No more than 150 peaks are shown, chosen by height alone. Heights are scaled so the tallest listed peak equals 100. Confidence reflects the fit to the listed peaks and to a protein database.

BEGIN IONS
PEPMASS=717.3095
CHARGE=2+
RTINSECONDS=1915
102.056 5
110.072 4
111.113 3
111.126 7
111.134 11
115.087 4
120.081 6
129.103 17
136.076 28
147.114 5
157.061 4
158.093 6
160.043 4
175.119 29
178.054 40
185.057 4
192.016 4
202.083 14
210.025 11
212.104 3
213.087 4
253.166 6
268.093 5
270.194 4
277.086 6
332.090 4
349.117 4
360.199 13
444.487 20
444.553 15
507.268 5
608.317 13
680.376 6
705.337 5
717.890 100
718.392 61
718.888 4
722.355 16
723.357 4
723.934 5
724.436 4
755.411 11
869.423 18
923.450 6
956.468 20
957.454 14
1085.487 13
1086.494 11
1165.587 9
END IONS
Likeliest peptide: SNM[+15.9949]ESFNTFANR
Confidence in the match: 99%
Elemental formula: C59H88N18O22S | Monoisotopic mass: 1432.6041 Da | Precursor mass error: +0.2 ppm | Explained intensity: 31% | Backbone bonds with an ion: 9 of 11 | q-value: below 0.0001
Peak annotations:
175.12  y1
360.20  y3
507.27  y4
608.32  y5
722.36  y6
869.42  y7
956.47  y8
1085.49  y9
202.08  b2
349.12  b3
158.09  y1-NH3
705.34  y6-NH3
185.06  b2-NH3
332.09  b3-NH3
102.06  imm(E)
120.08  imm(F)
723.36  y6 M+1
1086.49  y9 M+1

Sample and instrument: Organism: Homo sapiens. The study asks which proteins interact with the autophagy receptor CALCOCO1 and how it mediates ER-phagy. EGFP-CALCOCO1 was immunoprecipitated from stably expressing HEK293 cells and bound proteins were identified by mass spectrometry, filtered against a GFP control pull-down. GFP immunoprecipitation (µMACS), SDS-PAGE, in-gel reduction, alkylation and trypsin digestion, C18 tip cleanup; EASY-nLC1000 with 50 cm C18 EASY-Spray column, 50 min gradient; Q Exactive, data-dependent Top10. Recorded for this sample: strain: Flp-In T-REx HEK293; material: cell lysate; genotype: stable expression of EGFP-CALCOCO1; treatment: bait: EGFP-CALCOCO1; extract: GFP immunoprecipitate. Protease: trypsin. Instrument and fragmentation method: Q Exactive, HCD.